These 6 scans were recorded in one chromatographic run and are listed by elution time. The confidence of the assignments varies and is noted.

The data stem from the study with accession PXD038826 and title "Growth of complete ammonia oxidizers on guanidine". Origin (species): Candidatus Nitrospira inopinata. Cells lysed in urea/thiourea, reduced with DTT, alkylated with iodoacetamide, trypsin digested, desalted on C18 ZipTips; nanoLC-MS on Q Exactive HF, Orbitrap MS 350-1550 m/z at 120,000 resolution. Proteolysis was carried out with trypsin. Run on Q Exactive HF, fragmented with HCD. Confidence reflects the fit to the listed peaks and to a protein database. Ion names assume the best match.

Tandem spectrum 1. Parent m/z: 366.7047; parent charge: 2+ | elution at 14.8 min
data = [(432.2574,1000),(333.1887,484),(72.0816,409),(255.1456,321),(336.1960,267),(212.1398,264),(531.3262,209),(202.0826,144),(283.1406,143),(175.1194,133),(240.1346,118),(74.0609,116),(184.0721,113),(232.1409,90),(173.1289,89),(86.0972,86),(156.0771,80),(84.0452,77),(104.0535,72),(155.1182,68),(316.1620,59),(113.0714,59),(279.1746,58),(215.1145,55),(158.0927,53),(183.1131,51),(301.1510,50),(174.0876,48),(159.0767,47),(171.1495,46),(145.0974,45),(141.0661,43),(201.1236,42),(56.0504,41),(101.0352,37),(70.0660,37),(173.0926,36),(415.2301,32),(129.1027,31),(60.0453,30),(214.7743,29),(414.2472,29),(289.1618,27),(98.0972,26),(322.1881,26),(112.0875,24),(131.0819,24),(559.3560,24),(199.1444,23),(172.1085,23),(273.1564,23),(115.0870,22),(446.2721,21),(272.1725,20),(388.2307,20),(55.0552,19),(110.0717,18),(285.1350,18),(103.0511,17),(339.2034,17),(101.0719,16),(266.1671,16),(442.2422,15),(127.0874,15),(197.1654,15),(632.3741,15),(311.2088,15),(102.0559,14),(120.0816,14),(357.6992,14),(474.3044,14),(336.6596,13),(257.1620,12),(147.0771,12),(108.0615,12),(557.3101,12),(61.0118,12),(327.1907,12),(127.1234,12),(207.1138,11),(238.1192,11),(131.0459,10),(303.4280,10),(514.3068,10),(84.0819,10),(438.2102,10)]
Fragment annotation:
175.1194	y1+
232.1409	y2+
333.1887	y3+
432.2574	y4+
531.3262	y5+
266.1671	y5++
632.3741	y6+
101.0352	b1+
202.0826	b2+
301.1510	b3+
158.0927	y1-NH3+
215.1145	y2-NH3+
316.1620	y3-NH3+
414.2472	y4-H2O+
415.2301	y4-NH3+
257.1620	y5-H2O++
184.0721	b2-H2O+
283.1406	b3-H2O+
174.0876	a2+
273.1564	a3+
357.6992	parent-H2O++
131.0819	int(TG-CO)
141.0661	int(TG-H2O)
159.0767	int(TG)
171.1495	int(VV-CO)
173.1289	int(TV-CO)
183.1131	int(TV-H2O)
199.1444	int(VV)
201.1236	int(TV)
72.0816	immonium V
74.0609	immonium T
112.0875	immonium R-NH3
Candidate sequences:
1. (+43.01)-GTVVTGR 0.85

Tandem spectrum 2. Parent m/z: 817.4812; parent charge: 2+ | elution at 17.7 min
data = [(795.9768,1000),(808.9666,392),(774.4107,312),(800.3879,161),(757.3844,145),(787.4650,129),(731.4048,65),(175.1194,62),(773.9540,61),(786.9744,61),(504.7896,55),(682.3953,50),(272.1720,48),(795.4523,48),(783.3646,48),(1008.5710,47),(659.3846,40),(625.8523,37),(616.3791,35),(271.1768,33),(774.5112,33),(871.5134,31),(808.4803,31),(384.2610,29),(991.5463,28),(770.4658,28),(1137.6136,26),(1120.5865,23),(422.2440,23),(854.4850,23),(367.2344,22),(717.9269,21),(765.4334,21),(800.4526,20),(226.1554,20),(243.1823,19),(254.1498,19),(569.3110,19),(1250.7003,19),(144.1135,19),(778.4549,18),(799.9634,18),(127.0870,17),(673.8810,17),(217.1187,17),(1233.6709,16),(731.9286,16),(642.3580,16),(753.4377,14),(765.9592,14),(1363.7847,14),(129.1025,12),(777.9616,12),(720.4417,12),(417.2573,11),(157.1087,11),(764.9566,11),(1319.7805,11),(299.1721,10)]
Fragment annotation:
175.1194	y1+
272.1720	y2+
770.4658	y7+
871.5134	y8+
1008.5710	y9+
504.7896	y9++
1137.6136	y10+
569.3110	y10++
1250.7003	y11+
625.8523	y11++
1363.7847	y12+
682.3953	y12++
731.9286	y13++
271.1768	b2+
384.2610	b3+
157.1087	y1-H2O+
753.4377	y7-NH3+
854.4850	y8-NH3+
991.5463	y9-NH3+
1120.5865	y10-NH3+
1233.6709	y11-NH3+
673.8810	y12-NH3++
254.1498	b2-NH3+
367.2344	b3-NH3+
144.1135	a1+
243.1823	a2+
808.4803	parent-H2O++
808.9666	parent-NH3++
Candidate sequences:
1. (+43.01)-KVIIEHTGATLRPR 0.45
2. K(+43.01)VIIEHTGATLRPR 0.40
The peaks do not settle the modification site.

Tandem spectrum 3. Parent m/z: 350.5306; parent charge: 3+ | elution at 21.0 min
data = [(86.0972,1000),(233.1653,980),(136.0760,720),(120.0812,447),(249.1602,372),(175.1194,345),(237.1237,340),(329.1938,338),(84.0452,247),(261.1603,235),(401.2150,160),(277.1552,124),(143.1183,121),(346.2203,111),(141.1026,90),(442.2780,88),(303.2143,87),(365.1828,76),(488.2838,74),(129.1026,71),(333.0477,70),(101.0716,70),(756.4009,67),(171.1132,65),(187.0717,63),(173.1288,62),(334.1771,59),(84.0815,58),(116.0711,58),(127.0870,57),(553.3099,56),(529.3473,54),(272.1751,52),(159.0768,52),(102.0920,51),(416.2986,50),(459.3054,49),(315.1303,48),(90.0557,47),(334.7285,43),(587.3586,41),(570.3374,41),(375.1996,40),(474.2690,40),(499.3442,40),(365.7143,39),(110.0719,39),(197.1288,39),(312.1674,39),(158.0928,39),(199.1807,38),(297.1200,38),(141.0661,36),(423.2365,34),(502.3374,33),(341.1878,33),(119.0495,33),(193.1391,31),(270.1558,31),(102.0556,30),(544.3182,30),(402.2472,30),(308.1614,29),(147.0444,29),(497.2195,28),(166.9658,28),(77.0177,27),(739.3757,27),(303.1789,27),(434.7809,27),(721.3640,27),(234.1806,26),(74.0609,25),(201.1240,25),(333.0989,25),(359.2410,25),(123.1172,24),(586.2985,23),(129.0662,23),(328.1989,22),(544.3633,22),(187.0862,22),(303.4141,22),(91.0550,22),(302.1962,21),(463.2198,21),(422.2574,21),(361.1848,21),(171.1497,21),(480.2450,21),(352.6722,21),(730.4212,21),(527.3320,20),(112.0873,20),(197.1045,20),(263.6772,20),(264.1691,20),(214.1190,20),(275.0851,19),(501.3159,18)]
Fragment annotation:
175.1194	y1+
346.2203	y2+
459.3054	y3+
587.3586	y4+
277.1552	b2+
334.1771	b3+
463.2198	b4+
158.0928	y1-NH3+
329.1938	y2-NH3+
442.2780	y3-NH3+
570.3374	y4-NH3+
756.4009	y6-NH3+
249.1602	a2+
297.1200	int(GEQ-H2O)
315.1303	int(GEQ)
84.0452	immonium E-H2O
86.0972	immonium L/I
101.0716	immonium Q
102.0556	immonium E
112.0873	immonium R-NH3
136.0760	immonium Y
Candidate sequences:
1. YLGEQIK(+43.01)R 0.90

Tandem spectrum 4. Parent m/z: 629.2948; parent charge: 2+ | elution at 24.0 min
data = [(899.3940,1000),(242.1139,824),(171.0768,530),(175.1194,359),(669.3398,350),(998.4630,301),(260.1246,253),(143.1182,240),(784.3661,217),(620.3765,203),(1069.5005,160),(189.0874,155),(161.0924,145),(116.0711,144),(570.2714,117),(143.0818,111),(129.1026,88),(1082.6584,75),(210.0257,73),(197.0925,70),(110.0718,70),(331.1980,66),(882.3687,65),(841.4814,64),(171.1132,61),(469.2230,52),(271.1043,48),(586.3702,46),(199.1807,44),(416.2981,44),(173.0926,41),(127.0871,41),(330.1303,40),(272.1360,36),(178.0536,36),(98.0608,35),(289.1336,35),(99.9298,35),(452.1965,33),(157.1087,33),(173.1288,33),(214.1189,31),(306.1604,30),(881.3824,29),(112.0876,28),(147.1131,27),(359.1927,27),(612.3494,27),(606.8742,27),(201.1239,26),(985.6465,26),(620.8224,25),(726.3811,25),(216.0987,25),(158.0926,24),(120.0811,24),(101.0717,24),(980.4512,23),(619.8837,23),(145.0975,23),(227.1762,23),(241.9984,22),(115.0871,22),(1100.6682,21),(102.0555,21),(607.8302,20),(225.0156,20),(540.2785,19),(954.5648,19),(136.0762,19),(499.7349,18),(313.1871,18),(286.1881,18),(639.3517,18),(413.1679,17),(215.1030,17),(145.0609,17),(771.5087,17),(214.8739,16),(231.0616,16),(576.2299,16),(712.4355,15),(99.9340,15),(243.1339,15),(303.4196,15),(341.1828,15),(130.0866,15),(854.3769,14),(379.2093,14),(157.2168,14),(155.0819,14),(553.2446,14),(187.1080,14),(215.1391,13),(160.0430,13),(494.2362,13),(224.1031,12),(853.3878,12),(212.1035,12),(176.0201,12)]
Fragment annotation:
175.1194	y1+
306.1604	y2+
469.2230	y3+
570.2714	y4+
669.3398	y5+
784.3661	y6+
899.3940	y7+
998.4630	y8+
499.7349	y8++
1069.5005	y9+
189.0874	b2+
260.1246	b3+
359.1927	b4+
157.1087	y1-H2O+
158.0926	y1-NH3+
289.1336	y2-NH3+
452.1965	y3-NH3+
553.2446	y4-NH3+
881.3824	y7-H2O+
882.3687	y7-NH3+
980.4512	y8-H2O+
171.0768	b2-H2O+
242.1139	b3-H2O+
341.1828	b4-H2O+
161.0924	a2+
331.1980	a4+
143.1182	int(AV-CO)
145.0975	int(TA-CO)
155.0819	int(TA-H2O)
171.1132	int(AV)
173.0926	int(TA)
173.1288	int(VT-CO)
187.1080	int(VN(+0.98)-CO)
201.1239	int(VT)
215.1030	int(VN(+0.98))
231.0616	int(N(+0.98)D)
330.1303	int(VN(+0.98)D)
112.0876	immonium R-NH3
136.0762	immonium Y
Candidate sequences:
1. STAVN(+0.98)DVTYMR 0.99

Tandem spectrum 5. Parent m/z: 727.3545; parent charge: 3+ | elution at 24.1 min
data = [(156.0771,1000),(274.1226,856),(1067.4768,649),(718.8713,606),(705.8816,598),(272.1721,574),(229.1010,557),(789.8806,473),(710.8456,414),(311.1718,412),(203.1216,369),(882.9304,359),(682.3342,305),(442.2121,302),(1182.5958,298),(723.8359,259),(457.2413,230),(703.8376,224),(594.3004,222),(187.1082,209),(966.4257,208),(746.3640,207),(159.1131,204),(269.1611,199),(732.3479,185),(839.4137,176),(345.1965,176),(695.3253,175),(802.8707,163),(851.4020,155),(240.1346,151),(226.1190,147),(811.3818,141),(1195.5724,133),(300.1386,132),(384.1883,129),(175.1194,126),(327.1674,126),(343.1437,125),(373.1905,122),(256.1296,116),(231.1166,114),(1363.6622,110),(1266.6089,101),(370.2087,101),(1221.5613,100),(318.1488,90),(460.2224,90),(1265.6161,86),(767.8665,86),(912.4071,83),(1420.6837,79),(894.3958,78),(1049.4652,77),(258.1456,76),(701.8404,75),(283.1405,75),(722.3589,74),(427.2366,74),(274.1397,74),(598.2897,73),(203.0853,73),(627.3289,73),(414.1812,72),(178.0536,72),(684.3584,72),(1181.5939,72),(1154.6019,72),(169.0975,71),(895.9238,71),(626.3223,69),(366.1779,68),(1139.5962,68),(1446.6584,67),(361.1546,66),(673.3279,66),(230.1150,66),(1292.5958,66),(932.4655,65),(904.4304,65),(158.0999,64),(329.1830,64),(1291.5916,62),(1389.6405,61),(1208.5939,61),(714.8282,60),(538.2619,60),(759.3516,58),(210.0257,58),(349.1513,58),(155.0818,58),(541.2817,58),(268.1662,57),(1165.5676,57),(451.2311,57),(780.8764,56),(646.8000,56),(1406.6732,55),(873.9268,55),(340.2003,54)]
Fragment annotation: no ion series assigned
Candidate sequences: no reliable match

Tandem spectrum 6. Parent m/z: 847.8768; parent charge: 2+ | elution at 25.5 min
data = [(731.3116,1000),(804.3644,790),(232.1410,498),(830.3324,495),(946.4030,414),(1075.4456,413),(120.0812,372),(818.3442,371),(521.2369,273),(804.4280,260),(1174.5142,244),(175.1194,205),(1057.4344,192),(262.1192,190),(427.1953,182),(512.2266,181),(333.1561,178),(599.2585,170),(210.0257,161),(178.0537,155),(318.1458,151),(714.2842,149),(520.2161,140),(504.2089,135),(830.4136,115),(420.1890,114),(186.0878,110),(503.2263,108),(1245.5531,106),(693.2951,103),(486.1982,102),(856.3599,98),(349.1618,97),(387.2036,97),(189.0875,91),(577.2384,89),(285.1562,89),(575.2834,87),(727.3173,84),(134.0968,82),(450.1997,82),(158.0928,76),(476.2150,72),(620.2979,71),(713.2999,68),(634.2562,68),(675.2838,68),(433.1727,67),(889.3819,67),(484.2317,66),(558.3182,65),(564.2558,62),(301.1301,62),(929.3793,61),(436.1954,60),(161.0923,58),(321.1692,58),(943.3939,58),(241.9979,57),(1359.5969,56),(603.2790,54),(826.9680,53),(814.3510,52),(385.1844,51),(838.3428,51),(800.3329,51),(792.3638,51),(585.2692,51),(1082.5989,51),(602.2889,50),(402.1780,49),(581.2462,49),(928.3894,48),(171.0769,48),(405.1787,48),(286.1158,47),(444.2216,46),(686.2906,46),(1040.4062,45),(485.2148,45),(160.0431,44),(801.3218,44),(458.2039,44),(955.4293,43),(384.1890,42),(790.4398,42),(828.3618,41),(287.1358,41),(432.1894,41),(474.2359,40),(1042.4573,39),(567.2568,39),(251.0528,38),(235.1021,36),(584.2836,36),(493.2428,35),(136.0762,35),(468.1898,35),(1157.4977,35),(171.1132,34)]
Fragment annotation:
520.2161	y4+
577.2384	y5+
634.2562	y6+
731.3116	y7+
818.3442	y8+
889.3819	y9+
946.4030	y10+
1075.4456	y11+
1174.5142	y12+
1245.5531	y13+
1359.5969	y14+
189.0875	b2+
450.1997	b4+
521.2369	b5+
713.2999	y7-H2O+
714.2842	y7-NH3+
800.3329	y8-H2O+
801.3218	y8-NH3+
928.3894	y10-H2O+
929.3793	y10-NH3+
1057.4344	y11-H2O+
1157.4977	y12-NH3+
171.0769	b2-H2O+
318.1458	b3-H2O+
432.1894	b4-H2O+
433.1727	b4-NH3+
503.2263	b5-H2O+
504.2089	b5-NH3+
602.2889	b6-H2O+
603.2790	b6-NH3+
161.0923	a2+
493.2428	a5+
158.0928	int(NA-CO)
171.1132	int(AV)
186.0878	int(NA)
262.1192	int(FN)
285.1562	int(NAV)
301.1301	int(HY)
333.1561	int(FNA)
349.1618	int(PGGH)
420.1890	int(SFNA)
512.2266	int(PGGHY)
599.2585	int(PGGHYS)
120.0812	immonium F
136.0762	immonium Y
Candidate sequences:
1. TSFNAVEGASPGGHYSN 0.99